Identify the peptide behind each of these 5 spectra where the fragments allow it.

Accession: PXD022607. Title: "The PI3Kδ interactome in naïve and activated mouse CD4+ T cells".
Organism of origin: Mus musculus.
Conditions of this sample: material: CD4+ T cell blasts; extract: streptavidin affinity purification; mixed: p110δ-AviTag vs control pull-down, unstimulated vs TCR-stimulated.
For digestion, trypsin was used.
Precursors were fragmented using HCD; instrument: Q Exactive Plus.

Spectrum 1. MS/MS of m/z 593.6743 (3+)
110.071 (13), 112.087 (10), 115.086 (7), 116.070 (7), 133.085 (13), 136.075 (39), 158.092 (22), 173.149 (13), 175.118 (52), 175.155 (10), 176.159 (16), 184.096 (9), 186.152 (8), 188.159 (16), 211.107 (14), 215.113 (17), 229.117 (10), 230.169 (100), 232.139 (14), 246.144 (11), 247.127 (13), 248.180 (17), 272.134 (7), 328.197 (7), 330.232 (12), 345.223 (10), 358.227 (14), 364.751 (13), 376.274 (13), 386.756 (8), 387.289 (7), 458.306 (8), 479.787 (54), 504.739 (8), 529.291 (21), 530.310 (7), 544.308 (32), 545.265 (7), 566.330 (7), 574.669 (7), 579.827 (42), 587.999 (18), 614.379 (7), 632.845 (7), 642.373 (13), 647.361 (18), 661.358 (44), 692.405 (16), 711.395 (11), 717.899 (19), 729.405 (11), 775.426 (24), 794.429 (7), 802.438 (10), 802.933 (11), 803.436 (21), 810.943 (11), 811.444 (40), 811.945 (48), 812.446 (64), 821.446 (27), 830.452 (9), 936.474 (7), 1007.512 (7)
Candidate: [TMT6plex]-QK[TMT6plex]AD[Carbamidomethyl]EAYLIGR [0.55]; something else [0.45]
Measured neutral mass: 1778.001 Da
Peak assignments:
110.071 13 n/a
112.087 10 immonium R-NH3
115.086 7 n/a
116.070 7 n/a
133.085 13 n/a
136.075 39 immonium Y
158.092 22 y1-NH3
173.149 13 n/a
175.118 52 y1
175.155 10 n/a
176.159 16 n/a
184.096 9 n/a
186.152 8 n/a
188.159 16 n/a
211.107 14 n/a
215.113 17 y2-NH3
229.117 10 n/a
230.169 100 whole tag
232.139 14 y2
246.144 11 n/a
247.127 13 n/a
248.180 17 n/a
272.134 7 n/a
328.197 7 y3-NH3
330.232 12 a1
345.223 10 y3
358.227 14 b1
364.751 13 n/a
376.274 13 n/a
386.756 8 n/a
387.289 7 n/a
458.306 8 y4
479.787 54 b4 2+
504.739 8 n/a
529.291 21 n/a
530.310 7 n/a
544.308 32 b5 2+
545.265 7 n/a
566.330 7 n/a
574.669 7 n/a
579.827 42 b6 2+
587.999 18 prec-NH3 3+
614.379 7 n/a
632.845 7 n/a
642.373 13 n/a
647.361 18 n/a
661.358 44 b7 2+
692.405 16 y6
711.395 11 y10 2+
717.899 19 b8 2+
729.405 11 n/a
775.426 24 n/a
794.429 7 n/a
802.438 10 n/a
802.933 11 n/a
803.436 21 y7-H2O
810.943 11 n/a
811.444 40 n/a
811.945 48 n/a
812.446 64 n/a
821.446 27 y7
830.452 9 n/a
936.474 7 n/a
1007.512 7 n/a

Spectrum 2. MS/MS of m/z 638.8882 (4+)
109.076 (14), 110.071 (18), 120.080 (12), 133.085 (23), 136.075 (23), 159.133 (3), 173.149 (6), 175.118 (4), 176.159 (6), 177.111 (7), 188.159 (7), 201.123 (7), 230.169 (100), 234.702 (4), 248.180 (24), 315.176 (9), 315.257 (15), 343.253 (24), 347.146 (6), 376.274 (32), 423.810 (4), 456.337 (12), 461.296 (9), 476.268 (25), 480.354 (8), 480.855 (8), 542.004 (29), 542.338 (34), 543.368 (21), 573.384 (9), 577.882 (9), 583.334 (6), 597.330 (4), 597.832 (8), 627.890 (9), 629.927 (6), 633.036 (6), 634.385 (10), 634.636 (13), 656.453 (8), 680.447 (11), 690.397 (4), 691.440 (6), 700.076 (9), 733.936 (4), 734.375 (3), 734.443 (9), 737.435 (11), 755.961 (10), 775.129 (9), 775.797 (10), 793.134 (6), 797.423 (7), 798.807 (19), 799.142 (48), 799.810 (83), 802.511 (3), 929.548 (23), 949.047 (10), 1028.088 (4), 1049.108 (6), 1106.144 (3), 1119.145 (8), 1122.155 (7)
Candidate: [TMT6plex]-ILSISADIETIGEILK[TMT6plex]K[TMT6plex] and a sodium ion in place of a proton (+21.982 Da), position not fixed by the fragments [0.90]
From protein: Heterogeneous nuclear ribonucleoprotein K (Hnrnpk, P61979) | Species: Mus musculus | Measured neutral mass: 2551.524 Da
Peak assignments:
109.076 14 n/a
110.071 18 n/a
120.080 12 n/a
133.085 23 n/a
136.075 23 n/a
159.133 3 n/a
173.149 6 n/a
175.118 4 n/a
176.159 6 n/a
177.111 7 n/a
188.159 7 n/a
201.123 7 n/a
230.169 100 whole tag
234.702 4 n/a
248.180 24 n/a
315.176 9 n/a
315.257 15 a1
343.253 24 b1
347.146 6 n/a
376.274 32 y1
423.810 4 y3 2+
456.337 12 b2
461.296 9 n/a
476.268 25 n/a
480.354 8 y4 2+
480.855 8 y4 2+ 13C
542.004 29 y10 3+
542.338 34 y10 3+ 13C
543.368 21 b3
573.384 9 y6 2+
577.882 9 n/a
583.334 6 n/a
597.330 4 n/a
597.832 8 n/a
627.890 9 n/a
629.927 6 y7 2+
633.036 6 y13 3+
634.385 10 prec-H2O 4+
634.636 13 prec-NH3 4+
656.453 8 b4
680.447 11 y8 2+
690.397 4 n/a
691.440 6 n/a
700.076 9 n/a
733.936 4 n/a
734.375 3 n/a
734.443 9 n/a
737.435 11 y16 3+
755.961 10 y9 2+
775.129 9 n/a
775.797 10 n/a
793.134 6 n/a
797.423 7 n/a
798.807 19 n/a
799.142 48 n/a
799.810 83 n/a
802.511 3 n/a
929.548 23 b7
949.047 10 y13 2+
1028.088 4 n/a
1049.108 6 y15 2+
1106.144 3 n/a
1119.145 8 n/a
1122.155 7 n/a

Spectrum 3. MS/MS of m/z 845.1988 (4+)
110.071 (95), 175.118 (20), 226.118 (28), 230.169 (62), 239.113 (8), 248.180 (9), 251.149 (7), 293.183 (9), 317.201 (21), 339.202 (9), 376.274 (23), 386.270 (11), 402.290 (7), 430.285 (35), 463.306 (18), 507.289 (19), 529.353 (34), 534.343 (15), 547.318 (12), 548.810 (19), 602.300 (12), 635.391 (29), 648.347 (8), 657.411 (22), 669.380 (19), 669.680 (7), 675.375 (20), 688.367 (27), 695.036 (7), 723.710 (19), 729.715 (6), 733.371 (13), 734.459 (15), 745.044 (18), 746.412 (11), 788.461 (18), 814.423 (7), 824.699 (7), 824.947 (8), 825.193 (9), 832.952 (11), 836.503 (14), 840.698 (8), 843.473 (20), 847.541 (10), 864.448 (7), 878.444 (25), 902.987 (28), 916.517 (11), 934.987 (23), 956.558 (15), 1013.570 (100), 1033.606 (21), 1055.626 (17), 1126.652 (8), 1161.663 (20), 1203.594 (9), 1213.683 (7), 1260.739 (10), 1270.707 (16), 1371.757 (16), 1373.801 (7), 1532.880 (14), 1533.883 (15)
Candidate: [TMT6plex]-M[Oxidation]QLDNPSK[Acetyl]VQQAELHTGSLPQIQSTALR [0.35]; something else [0.65]
Measured neutral mass: 3376.766 Da
Peak assignments:
110.071 95 immonium H
175.118 20 y1
226.118 28 n/a
230.169 62 whole tag
239.113 8 n/a
248.180 9 n/a
251.149 7 n/a
293.183 9 n/a
317.201 21 n/a
339.202 9 internal LPQ
376.274 23 n/a
386.270 11 n/a
402.290 7 n/a
430.285 35 n/a
463.306 18 n/a
507.289 19 y9 2+
529.353 34 n/a
534.343 15 n/a
547.318 12 y5
548.810 19 n/a
602.300 12 n/a
635.391 29 n/a
648.347 8 n/a
657.411 22 n/a
669.380 19 n/a
669.680 7 b15 3+
675.375 20 y6
688.367 27 n/a
695.036 7 n/a
723.710 19 n/a
729.715 6 n/a
733.371 13 b4
734.459 15 n/a
745.044 18 n/a
746.412 11 n/a
788.461 18 y7
814.423 7 b12 2+
824.699 7 n/a
824.947 8 n/a
825.193 9 n/a
832.952 11 n/a
836.503 14 n/a
840.698 8 prec-H2O 4+
843.473 20 n/a
847.541 10 n/a
864.448 7 n/a
878.444 25 n/a
902.987 28 n/a
916.517 11 y8
934.987 23 n/a
956.558 15 n/a
1013.570 100 y9
1033.606 21 n/a
1055.626 17 n/a
1126.652 8 y10
1161.663 20 n/a
1203.594 9 n/a
1213.683 7 y11
1260.739 10 n/a
1270.707 16 y12
1371.757 16 y13
1373.801 7 n/a
1532.880 14 n/a
1533.883 15 n/a

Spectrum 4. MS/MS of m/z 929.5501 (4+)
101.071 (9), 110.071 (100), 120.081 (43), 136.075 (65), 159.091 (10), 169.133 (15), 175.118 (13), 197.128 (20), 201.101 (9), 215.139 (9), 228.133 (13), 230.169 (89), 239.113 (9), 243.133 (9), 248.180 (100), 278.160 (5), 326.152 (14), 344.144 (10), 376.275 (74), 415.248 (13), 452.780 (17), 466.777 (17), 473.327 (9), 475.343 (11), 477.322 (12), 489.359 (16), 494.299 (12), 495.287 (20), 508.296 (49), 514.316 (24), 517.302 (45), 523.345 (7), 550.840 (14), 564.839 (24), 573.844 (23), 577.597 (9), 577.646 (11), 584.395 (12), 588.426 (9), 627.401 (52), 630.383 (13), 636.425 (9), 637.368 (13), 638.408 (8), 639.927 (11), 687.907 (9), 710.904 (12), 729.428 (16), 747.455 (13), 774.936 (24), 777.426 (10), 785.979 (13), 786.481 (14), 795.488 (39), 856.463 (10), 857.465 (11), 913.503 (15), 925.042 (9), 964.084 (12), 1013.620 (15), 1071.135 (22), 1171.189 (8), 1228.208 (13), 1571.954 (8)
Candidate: [TMT6plex]-GQVLPAHTLLNTVDVELIYEGIK[TMT6plex]YVLK[TMT6plex] selected as M+2 [0.65]; [TMT6plex]-GQVLPAHTLLN[Deamidated]TVDVELIYEGIK[TMT6plex]YVLK[TMT6plex] selected as M+1 [0.30]
The 1 Da shift has two readings: isotope or deamidation.
From protein: Acetyl-CoA carboxylase 1 (Acaca, Q5SWU9) | Species: Mus musculus | Measured neutral mass: 3714.171 Da (M+2 peak)
Peak assignments (first sequence):
101.071 9 immonium Q
110.071 100 immonium H
120.081 43 n/a
136.075 65 immonium Y
159.091 10 n/a
169.133 15 n/a
175.118 13 n/a
197.128 20 internal TL-H2O
201.101 9 n/a
215.139 9 internal TL
228.133 13 internal QV
230.169 89 whole tag
239.113 9 internal HT
243.133 9 internal EL
248.180 100 n/a
278.160 5 n/a
326.152 14 n/a
344.144 10 internal DVE
376.275 74 y1
415.248 13 b2
452.780 17 n/a
466.777 17 b7 2+
473.327 9 n/a
475.343 11 n/a
477.322 12 n/a
489.359 16 y2
494.299 12 n/a
495.287 20 n/a
508.296 49 b8-H2O 2+
514.316 24 b3
517.302 45 b8 2+
523.345 7 n/a
550.840 14 n/a
564.839 24 b9-H2O 2+
573.844 23 b9 2+
577.597 9 n/a
577.646 11 n/a
584.395 12 n/a
588.426 9 y3
627.401 52 b4
630.383 13 b10 2+
636.425 9 n/a
637.368 13 n/a
638.408 8 n/a
639.927 11 y7 2+
687.907 9 n/a
710.904 12 n/a
729.428 16 n/a
747.455 13 n/a
774.936 24 n/a
777.426 10 n/a
785.979 13 y9 2+
786.481 14 y9 2+ 13C
795.488 39 b6
856.463 10 n/a
857.465 11 n/a
913.503 15 n/a
925.042 9 n/a
964.084 12 n/a
1013.620 15 n/a
1071.135 22 n/a
1171.189 8 n/a
1228.208 13 n/a
1571.954 8 n/a

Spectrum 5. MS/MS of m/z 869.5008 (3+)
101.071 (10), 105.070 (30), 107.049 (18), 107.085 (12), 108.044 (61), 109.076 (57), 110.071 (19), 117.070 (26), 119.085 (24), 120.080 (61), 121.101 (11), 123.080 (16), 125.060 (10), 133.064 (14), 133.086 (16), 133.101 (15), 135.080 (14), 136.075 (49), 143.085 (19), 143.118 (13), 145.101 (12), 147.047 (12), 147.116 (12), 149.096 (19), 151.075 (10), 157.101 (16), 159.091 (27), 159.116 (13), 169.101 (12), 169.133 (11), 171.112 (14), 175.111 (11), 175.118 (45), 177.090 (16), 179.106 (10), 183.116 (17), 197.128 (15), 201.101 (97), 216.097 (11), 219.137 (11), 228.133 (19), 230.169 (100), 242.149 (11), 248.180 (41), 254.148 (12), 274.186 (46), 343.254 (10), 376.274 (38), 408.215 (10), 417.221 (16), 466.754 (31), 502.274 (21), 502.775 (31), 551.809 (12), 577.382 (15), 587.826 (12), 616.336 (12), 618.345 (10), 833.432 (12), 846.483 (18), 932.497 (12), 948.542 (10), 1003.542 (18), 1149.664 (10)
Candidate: [TMT6plex]-QLM[Oxidation]SQVAVAGLLTVLVSFLDVR selected as M+2 [0.80]; something else [0.20]
Measured neutral mass: 2605.481 Da (M+2 peak)
Peak assignments:
101.071 10 immonium Q
105.070 30 n/a
107.049 18 n/a
107.085 12 n/a
108.044 61 n/a
109.076 57 n/a
110.071 19 n/a
117.070 26 n/a
119.085 24 n/a
120.080 61 immonium F
121.101 11 n/a
123.080 16 n/a
125.060 10 n/a
133.064 14 n/a
133.086 16 n/a
133.101 15 n/a
135.080 14 n/a
136.075 49 n/a
143.085 19 n/a
143.118 13 n/a
145.101 12 n/a
147.047 12 n/a
147.116 12 n/a
149.096 19 n/a
151.075 10 n/a
157.101 16 n/a
159.091 27 n/a
159.116 13 n/a
169.101 12 n/a
169.133 11 n/a
171.112 14 n/a
175.111 11 n/a
175.118 45 y1
177.090 16 n/a
179.106 10 n/a
183.116 17 n/a
197.128 15 n/a
201.101 97 n/a
216.097 11 n/a
219.137 11 n/a
228.133 19 n/a
230.169 100 whole tag
242.149 11 n/a
248.180 41 n/a
254.148 12 n/a
274.186 46 y2
343.254 10 n/a
376.274 38 n/a
408.215 10 n/a
417.221 16 n/a
466.754 31 n/a
502.274 21 n/a
502.775 31 n/a
551.809 12 n/a
577.382 15 n/a
587.826 12 n/a
616.336 12 n/a
618.345 10 b3
833.432 12 b5
846.483 18 n/a
932.497 12 b6
948.542 10 y8
1003.542 18 b7
1149.664 10 n/a